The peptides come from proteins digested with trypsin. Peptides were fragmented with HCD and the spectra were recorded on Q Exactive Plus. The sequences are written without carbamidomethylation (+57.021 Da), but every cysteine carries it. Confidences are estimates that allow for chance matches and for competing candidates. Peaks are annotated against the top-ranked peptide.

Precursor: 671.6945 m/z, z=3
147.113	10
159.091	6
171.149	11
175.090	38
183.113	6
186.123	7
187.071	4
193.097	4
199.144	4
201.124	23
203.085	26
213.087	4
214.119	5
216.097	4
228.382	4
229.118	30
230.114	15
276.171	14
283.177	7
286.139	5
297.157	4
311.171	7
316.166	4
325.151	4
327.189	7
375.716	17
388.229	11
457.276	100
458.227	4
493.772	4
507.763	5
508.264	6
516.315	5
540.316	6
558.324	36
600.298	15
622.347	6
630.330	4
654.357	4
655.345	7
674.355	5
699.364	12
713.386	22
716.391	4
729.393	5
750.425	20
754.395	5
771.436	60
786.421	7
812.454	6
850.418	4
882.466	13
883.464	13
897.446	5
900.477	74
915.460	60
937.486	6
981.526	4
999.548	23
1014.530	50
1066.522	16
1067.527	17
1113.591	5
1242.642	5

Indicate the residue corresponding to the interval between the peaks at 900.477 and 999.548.
The spacing of 99.071 matches valine (V), whose residue mass is 99.068.

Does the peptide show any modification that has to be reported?
No, there is none to report.

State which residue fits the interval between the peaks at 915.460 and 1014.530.
Between the peaks lies a gap of 99.070, matching valine (V), for which the residue mass is 99.068.

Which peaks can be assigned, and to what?
y1 147.11, y5 457.28, y6 558.32, y8 771.44, y9 900.48, y10 999.55, b2 203.09, b3 316.17, b6 630.33, b7 729.39, b8 786.42, b9 915.46, b9^2+ 458.23, b10 1014.53, b10^2+ 507.76, b11 1113.59, b12 1242.64, y6-H2O 540.32, y7-H2O 654.36, y7-NH3 655.35, y9-H2O 882.47, y9-NH3 883.46, y10-H2O 981.53, b9-H2O 897.45, a2 175.09, int. VV-CO 171.15, int. GK 186.12, int. GE 187.07, int. VV 199.14, int. EV-CO 201.12, int. VN 214.12, int. NT 216.10, int. EV 229.12, int. EVG 286.14, int. PGGV 311.17

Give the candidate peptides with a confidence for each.
AMIGKEVGEVVEVNTPGGVK, firm, 99%

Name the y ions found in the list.
y1, y5, y6, y8, y9 and y10.

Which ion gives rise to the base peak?
You are looking at y5 at m/z 457.276, which corresponds to the last 5 residues (PGGVK), charge 1+.